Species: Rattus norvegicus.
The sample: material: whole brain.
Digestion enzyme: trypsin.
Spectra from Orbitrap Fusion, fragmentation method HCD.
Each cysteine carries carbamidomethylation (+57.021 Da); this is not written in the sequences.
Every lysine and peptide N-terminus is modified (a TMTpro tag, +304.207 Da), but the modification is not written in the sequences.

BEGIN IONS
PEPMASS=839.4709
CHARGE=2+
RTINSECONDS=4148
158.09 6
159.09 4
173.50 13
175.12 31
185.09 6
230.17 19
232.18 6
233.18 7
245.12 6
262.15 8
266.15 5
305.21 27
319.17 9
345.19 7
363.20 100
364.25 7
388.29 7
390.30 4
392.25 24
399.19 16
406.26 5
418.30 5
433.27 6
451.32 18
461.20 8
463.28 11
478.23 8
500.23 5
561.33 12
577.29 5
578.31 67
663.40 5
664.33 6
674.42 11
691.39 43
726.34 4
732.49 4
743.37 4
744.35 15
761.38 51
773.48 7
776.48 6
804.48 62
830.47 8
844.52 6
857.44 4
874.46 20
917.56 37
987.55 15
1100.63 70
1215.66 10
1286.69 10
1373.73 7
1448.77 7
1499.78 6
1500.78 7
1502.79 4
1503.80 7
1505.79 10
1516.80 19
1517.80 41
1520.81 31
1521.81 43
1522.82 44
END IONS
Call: SADLLLPSVDTSR (99%)
Mods: only the fixed ones
Molecular formula: C66[13C]7H125N17[15N]2O25
Calculated monoisotopic mass: 1676.9270 Da
Precursor error: +0.2 ppm
Explained intensity: 65%
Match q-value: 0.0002
Protein: Ankyrin repeat and sterile alpha motif domain containing 1A (Anks1a, A0A8I6AJG9)
Organism: Rattus norvegicus
Order not shown by the fragments: none
Fragment matches: [(158.09, "y1-NH3+"), (175.12, "y1+"), (185.09, "int. PS"), (245.12, "y2-NH3+"), (262.15, "y2+"), (305.21, "tag ion"), (345.19, "y3-H2O+"), (363.20, "y3+"), (364.25, "a1+"), (392.25, "b1+"), (399.19, "int. PSVD"), (461.20, "y4-NH3+"), (463.28, "b2+"), (478.23, "y4+"), (500.23, "int. PSVDT"), (577.29, "y5+"), (578.31, "b3+"), (663.40, "a4+"), (664.33, "y6+"), (691.39, "b4+"), (743.37, "y7-H2O+"), (744.35, "y7-NH3+"), (761.38, "y7+"), (776.48, "a5+"), (804.48, "b5+"), (830.47, "prec-H2O++"), (857.44, "y8-NH3+"), (874.46, "y8+"), (917.56, "b6+"), (987.55, "y9+"), (1100.63, "y10+"), (1215.66, "y11+"), (1286.69, "y12+")]